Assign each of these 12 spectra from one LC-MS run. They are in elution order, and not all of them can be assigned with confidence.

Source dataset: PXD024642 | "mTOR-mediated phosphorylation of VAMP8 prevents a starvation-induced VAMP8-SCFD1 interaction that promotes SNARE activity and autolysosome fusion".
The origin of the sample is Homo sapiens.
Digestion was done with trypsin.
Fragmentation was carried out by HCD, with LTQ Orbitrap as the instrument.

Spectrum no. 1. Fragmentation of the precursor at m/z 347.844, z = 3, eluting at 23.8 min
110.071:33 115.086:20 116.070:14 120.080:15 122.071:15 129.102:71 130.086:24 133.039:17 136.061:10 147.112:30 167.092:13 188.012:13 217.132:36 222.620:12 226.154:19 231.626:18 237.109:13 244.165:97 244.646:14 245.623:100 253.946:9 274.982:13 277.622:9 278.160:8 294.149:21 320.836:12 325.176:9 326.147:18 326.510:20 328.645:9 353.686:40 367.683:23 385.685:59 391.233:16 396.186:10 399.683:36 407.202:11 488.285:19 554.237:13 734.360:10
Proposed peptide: [Formyl]-HKEMPFPK
Probability correct: 80%
Labelled peaks: 147.112 [y1] | 244.165 [y2] | 391.233 [y3] | 488.285 [y4] | 244.646 [y4^2+] | 554.237 [b4] | 277.622 [b4^2+] | 326.147 [b5^2+] | 399.683 [b6^2+] | 129.102 [y1-18] | 130.086 [y1-17] | 226.154 [y2-18] | 110.071 [imm H] | 120.080 [imm F]

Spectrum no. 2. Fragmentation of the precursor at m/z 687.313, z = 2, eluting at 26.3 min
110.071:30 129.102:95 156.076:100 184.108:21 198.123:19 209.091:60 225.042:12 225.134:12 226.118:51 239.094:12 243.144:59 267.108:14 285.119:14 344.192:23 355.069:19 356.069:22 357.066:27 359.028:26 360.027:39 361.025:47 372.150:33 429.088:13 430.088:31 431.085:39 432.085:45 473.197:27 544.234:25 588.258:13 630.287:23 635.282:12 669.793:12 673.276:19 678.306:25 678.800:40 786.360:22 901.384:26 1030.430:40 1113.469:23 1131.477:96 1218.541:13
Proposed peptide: NKTEDLEATSEH
Probability correct: 99%
Intensity explained: 57%
Labelled peaks: 156.076 [y1] | 285.119 [y2] | 372.150 [y3] | 473.197 [y4] | 544.234 [y5] | 673.276 [y6] | 786.360 [y7] | 901.384 [y8] | 1030.430 [y9] | 1131.477 [y10] | 630.287 [y11^2+] | 243.144 [b2] | 344.192 [b3] | 588.258 [b5] | 1218.541 [b11] | 267.108 [y2-18] | 1113.469 [y10-18] | 225.134 [b2-18] | 226.118 [b2-17] | 678.306 [parent-18^2+] | 678.800 [parent-17^2+] | 110.071 [imm H]

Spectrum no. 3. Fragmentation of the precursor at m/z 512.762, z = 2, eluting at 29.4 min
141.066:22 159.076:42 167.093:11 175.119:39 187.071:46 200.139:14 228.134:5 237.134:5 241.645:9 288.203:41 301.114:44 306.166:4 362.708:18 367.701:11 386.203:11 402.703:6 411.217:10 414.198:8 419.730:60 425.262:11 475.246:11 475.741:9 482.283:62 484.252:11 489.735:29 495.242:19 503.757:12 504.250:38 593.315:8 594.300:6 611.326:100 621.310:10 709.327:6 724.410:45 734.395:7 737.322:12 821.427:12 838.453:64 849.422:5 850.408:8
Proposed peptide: GENLEH[Carbamidomethyl]LR
Probability correct: 70%
Labelled peaks: 175.119 [y1] | 288.203 [y2] | 482.283 [y3] | 611.326 [y4] | 306.166 [y4^2+] | 724.410 [y5] | 362.708 [y5^2+] | 838.453 [y6] | 419.730 [y6^2+] | 484.252 [y7^2+] | 187.071 [b2] | 301.114 [b3] | 414.198 [b4] | 737.322 [b6] | 850.408 [b7] | 593.315 [y4-18] | 594.300 [y4-17] | 821.427 [y6-17] | 411.217 [y6-17^2+] | 475.246 [y7-18^2+] | 475.741 [y7-17^2+] | 159.076 [a2] | 386.203 [a4] | 709.327 [a6] | 503.757 [parent-18^2+] | 504.250 [parent-17^2+] | 200.139 [internal-NL-28] | 228.134 [internal-NL]

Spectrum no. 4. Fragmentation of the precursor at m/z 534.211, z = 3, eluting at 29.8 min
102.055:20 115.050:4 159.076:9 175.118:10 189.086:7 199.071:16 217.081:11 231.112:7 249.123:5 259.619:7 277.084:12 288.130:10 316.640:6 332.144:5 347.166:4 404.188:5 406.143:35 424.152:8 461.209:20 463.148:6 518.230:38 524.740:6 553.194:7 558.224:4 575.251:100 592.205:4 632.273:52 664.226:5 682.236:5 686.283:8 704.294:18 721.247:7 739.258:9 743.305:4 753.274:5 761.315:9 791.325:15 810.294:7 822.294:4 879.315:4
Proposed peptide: EEGQGGGAC[Carbamidomethyl]GGYC[Carbamidomethyl]SVL
Probability correct: 50%
Labelled peaks: 558.224 [b6] | 686.283 [b8] | 102.055 [a1]

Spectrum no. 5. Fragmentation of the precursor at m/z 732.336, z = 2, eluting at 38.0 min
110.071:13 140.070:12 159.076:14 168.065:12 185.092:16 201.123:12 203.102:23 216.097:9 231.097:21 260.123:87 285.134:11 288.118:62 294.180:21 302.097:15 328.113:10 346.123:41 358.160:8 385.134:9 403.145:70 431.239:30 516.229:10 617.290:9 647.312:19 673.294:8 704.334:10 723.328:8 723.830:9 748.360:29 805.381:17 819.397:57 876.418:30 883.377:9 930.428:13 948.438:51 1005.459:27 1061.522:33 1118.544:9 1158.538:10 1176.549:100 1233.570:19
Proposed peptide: TE[Carbamidomethyl]DLEATSEHFK
Probability correct: 45%
Other contenders: TED[Carbamidomethyl]LEATSEHFK - 25%
These differ only in where the modification sits.
Labelled peaks for the first candidate: 294.180 [y2] | 431.239 [y3] | 647.312 [y5] | 748.360 [y6] | 819.397 [y7] | 948.438 [y8] | 1061.522 [y9] | 1176.549 [y10] | 288.118 [b2] | 403.145 [b3] | 516.229 [b4] | 930.428 [y8-18] | 1158.538 [y10-18] | 673.294 [y11-17^2+] | 385.134 [b3-18] | 260.123 [a2] | 723.328 [parent-18^2+] | 285.134 [internal-HF] | 302.097 [internal-E[Carbamidomethyl]D] | 358.160 [internal-DLE] | 110.071 [imm H] | 723.830 [parent-18^2+ isotope]

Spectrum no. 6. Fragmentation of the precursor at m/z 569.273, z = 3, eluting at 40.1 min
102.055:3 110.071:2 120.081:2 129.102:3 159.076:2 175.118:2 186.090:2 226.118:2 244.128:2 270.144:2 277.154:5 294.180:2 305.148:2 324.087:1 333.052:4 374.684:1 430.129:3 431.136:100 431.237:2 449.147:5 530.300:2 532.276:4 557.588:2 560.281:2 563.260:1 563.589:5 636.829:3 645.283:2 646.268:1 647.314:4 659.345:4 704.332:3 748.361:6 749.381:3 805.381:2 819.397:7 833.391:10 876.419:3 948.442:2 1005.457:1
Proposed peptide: NKTE[Carbamidomethyl]DLEATSEHFK
Probability correct: 40%
Other contenders: NKTED[Carbamidomethyl]LEATSEHFK - 30%
These differ only in where the modification sits.
Labelled peaks for the first candidate: 294.180 [y2] | 431.237 [y3] | 560.281 [y4] | 647.314 [y5] | 748.361 [y6] | 374.684 [y6^2+] | 819.397 [y7] | 948.442 [y8] | 645.283 [b5] | 129.102 [y1-18] | 277.154 [y2-17] | 226.118 [b2-17] | 102.055 [imm E] | 110.071 [imm H] | 120.081 [imm F]

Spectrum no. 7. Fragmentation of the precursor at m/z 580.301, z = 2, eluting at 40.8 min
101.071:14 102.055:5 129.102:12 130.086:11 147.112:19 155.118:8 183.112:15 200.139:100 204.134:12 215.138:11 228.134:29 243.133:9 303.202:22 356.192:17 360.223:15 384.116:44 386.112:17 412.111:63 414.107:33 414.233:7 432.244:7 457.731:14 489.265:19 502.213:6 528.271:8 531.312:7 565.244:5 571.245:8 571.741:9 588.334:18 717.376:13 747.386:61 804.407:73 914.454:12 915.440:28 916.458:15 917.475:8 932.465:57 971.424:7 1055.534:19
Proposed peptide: NLQSE[Carbamidomethyl]VEGVK
Probability correct: 60%
Other contenders: NLQSEVE[Carbamidomethyl]GVK - 10%
These differ only in where the modification sits.
Labelled peaks for the first candidate: 147.112 [y1] | 303.202 [y3] | 432.244 [y4] | 531.312 [y5] | 717.376 [y6] | 804.407 [y7] | 932.465 [y8] | 228.134 [b2] | 356.192 [b3] | 129.102 [y1-18] | 130.086 [y1-17] | 414.233 [y4-18] | 914.454 [y8-18] | 915.440 [y8-17] | 457.731 [y8-18^2+] | 200.139 [a2] | 502.213 [internal-SE[Carbamidomethyl]VE] | 101.071 [imm Q] | 102.055 [imm E]

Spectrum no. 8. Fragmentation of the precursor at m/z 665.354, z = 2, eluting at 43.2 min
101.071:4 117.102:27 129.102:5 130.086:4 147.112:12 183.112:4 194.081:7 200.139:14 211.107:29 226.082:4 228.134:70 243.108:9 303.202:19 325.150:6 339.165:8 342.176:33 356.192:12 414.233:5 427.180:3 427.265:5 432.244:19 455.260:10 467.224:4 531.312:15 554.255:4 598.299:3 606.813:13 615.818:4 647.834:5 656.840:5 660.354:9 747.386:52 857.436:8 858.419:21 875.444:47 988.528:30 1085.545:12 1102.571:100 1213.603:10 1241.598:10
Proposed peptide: NLQSEVEGVKNI
Probability correct: 45%
Labelled peaks: 1102.571 [y10] | 228.134 [b2] | 356.192 [b3] | 1085.545 [y10-17] | 211.107 [b2-17] | 339.165 [b3-17] | 554.255 [b5-18] | 200.139 [a2] | 656.840 [parent-17^2+] | 414.233 [internal-EGVK] | 101.071 [imm Q]

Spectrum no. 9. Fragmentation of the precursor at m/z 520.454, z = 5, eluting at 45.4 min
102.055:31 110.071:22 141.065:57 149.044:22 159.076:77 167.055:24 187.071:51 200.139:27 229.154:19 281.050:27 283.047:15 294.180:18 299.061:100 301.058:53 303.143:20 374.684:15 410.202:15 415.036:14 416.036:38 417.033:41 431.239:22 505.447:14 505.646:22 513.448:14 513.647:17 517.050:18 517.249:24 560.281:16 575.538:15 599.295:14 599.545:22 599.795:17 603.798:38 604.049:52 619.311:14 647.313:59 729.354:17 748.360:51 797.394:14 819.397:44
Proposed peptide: GENLEHLRN[Deamidated]KTEDLEATSEHFK
Probability correct: 40%
Other contenders: GEN[Deamidated]LEHLRNKTEDLEATSEHFK - 35%; GENLEHLR[Deamidated]NKTEDLEATSEHFK - 10%
These differ only in where the modification sits.
Labelled peaks for the first candidate: 294.180 [y2] | 431.239 [y3] | 560.281 [y4] | 647.313 [y5] | 748.360 [y6] | 374.684 [y6^2+] | 819.397 [y7] | 410.202 [y7^2+] | 187.071 [b2] | 159.076 [a2] | 517.050 [parent-17^5+] | 102.055 [imm E] | 110.071 [imm H] | 517.249 [parent-17^5+ isotope]

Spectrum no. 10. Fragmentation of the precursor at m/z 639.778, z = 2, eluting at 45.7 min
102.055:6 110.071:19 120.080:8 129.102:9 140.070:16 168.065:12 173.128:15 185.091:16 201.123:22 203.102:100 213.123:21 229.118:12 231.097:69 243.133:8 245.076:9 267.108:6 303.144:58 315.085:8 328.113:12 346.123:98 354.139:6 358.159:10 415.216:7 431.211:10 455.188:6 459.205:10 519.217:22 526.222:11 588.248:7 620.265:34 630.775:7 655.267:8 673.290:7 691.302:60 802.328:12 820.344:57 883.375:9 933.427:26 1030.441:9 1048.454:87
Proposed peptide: TEDLEATSEHF
Probability correct: 99%
Intensity explained: 87%
Labelled peaks: 303.144 [y2] | 519.217 [y4] | 620.265 [y5] | 691.302 [y6] | 820.344 [y7] | 933.427 [y8] | 1048.454 [y9] | 231.097 [b2] | 346.123 [b3] | 459.205 [b4] | 588.248 [b5] | 673.290 [y6-18] | 802.328 [y7-18] | 1030.441 [y9-18] | 328.113 [b3-18] | 203.102 [a2] | 431.211 [a4] | 630.775 [parent-18^2+] | 201.123 [internal-DL-28] | 229.118 [internal-DL] | 243.133 [internal-LE] | 245.076 [internal-ED] | 267.108 [internal-EH] | 354.139 [internal-SEH] | 358.159 [internal-EDL] | 415.216 [internal-LEAT] | 455.188 [internal-TSEH] | 102.055 [imm E] | 110.071 [imm H] | 120.080 [imm F]

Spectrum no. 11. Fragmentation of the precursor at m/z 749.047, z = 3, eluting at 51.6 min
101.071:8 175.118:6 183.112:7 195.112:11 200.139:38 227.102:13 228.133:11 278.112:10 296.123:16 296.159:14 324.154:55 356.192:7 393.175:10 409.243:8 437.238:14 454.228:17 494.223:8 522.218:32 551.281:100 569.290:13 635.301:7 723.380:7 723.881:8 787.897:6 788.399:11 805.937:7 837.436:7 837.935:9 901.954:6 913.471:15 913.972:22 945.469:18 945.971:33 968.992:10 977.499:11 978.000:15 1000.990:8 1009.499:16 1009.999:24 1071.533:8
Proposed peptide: NLQSEVEGVKNIM[Carbamidomethyl]TQNVER
Probability correct: 30%
Other contenders: NLQSEVEGVKNIMTQNVE[Carbamidomethyl]R - 5%
These differ only in where the modification sits.
Labelled peaks for the first candidate: 175.118 [y1] | 723.380 [y12^2+] | 787.897 [y13^2+] | 837.436 [y14^2+] | 901.954 [y15^2+] | 945.469 [y16^2+] | 1009.499 [y17^2+] | 228.133 [b2] | 356.192 [b3] | 1000.990 [y17-17^2+] | 200.139 [a2] | 101.071 [imm Q] | 723.881 [y12^2+ isotope] | 788.399 [y13^2+ isotope] | 837.935 [y14^2+ isotope] | 945.971 [y16^2+ isotope] | 1009.999 [y17^2+ isotope]

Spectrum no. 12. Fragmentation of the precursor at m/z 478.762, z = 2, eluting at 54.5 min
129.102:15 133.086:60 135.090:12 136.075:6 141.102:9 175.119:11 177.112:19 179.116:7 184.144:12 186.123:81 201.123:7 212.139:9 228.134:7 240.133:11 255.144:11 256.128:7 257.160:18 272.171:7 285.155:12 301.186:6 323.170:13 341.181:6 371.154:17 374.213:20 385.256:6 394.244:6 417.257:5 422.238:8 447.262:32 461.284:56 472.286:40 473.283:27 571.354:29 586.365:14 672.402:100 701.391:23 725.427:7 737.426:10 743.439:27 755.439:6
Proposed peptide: [Formyl]-NIDLVAQR
Probability correct: 85%
Intensity explained: 16%
Labelled peaks: 175.119 [y1] | 374.213 [y3] | 473.283 [y4] | 586.365 [y5] | 701.391 [y6] | 256.128 [b2] | 371.154 [b3] | 228.134 [a2]